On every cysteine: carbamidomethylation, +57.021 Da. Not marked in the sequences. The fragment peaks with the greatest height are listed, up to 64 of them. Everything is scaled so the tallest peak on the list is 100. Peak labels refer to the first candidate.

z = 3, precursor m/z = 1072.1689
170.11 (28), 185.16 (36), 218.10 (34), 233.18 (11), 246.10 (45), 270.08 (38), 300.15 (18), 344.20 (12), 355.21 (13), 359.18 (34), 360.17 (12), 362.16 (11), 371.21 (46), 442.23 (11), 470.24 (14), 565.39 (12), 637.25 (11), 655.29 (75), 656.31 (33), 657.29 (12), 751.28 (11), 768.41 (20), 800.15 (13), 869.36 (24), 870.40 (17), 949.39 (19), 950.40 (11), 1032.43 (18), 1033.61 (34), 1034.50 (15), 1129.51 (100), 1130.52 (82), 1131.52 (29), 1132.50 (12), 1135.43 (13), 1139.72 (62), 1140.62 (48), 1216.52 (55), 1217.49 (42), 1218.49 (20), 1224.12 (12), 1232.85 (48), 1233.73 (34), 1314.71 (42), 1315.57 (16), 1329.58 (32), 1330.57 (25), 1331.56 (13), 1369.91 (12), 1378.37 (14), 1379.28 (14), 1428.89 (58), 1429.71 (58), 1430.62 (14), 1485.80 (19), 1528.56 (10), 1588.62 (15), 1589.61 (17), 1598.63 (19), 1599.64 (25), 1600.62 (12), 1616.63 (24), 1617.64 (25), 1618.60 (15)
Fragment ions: y1 = 185.16, a2 = 218.10, b2 = 246.10, y2 = 300.15, b3 = 359.18, b3 isotope = 360.17, b4-H2O = 442.23, y9^2 = 565.39, y5-H2O = 637.25, y5 = 655.29, y5 isotope = 656.31, b6 or y13^2 = 751.28, y6 = 768.41, y14^2 or b13-H2O^2 = 800.15, y7 = 869.36, y7 isotope = 870.40, y8 = 1032.43, y18^2 = 1033.61, y9 = 1129.51, y9 isotope = 1130.52, y20^2 = 1139.72, y10 = 1216.52, y10 isotope = 1217.49, y21^2 = 1232.85, y11 = 1329.58, y11 isotope = 1330.57, y23^2 = 1378.37, y24^2 = 1428.89, b13 = 1616.63, b13 isotope = 1617.64
Proposed peptides:
1. NMITQYWPDR[Label:13C(6)15N(4)]ETAPGDISPYTIPEEDR[Label:13C(6)15N(4)], probability 99%
Precursor mass error: +0.6 ppm | Cleavages seen: 16 of 26 | Organism: Homo sapiens | Residues whose order the peaks leave open: N1-M2, Q5-Y6, P8-D9, R10-A13, P14-D16, P23-E25

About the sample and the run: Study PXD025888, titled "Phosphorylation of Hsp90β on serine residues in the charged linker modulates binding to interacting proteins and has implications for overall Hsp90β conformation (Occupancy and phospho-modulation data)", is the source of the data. The sample under study is from Homo sapiens. MS/MS acquired on Orbitrap Fusion. Fragment masses are of low resolution, good to about 0.5 m/z.